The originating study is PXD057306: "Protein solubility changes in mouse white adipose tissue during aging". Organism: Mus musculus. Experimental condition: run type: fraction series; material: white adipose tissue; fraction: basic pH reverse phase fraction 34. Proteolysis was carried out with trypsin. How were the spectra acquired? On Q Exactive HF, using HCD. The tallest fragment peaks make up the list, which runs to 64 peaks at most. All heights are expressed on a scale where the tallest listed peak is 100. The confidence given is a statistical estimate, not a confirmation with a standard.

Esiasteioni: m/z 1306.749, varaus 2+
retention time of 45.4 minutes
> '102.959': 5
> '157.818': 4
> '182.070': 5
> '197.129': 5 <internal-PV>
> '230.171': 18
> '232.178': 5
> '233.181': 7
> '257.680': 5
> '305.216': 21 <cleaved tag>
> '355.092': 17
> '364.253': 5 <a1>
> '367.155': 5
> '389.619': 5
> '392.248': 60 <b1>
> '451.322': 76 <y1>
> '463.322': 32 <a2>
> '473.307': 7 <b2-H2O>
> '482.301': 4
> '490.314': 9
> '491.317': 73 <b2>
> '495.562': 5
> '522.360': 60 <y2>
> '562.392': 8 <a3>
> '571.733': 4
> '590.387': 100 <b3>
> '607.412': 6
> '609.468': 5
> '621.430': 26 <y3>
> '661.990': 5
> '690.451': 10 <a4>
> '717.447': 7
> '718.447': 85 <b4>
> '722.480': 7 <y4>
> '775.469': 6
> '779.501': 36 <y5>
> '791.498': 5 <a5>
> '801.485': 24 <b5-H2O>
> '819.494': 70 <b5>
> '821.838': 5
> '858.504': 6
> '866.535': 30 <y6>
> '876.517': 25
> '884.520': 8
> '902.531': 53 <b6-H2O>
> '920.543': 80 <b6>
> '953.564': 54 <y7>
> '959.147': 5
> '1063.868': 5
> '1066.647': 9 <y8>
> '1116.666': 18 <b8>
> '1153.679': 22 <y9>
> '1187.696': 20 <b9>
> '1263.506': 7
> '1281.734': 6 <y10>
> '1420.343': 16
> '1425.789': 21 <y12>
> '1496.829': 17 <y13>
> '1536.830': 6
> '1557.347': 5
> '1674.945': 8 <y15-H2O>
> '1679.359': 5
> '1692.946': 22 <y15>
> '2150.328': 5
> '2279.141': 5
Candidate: [+304.2071]-SVVQTTPVAGSQSLSSGTVAK[+304.2071] (0.99)
Formula: C100[13C]14H196N26[15N]4O38 | Cleavages seen: 18 of 20 | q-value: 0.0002 | From protein: Serine/arginine repetitive matrix protein 2 (Srrm2, Q8BTI8) | Protein positions: 2416-2436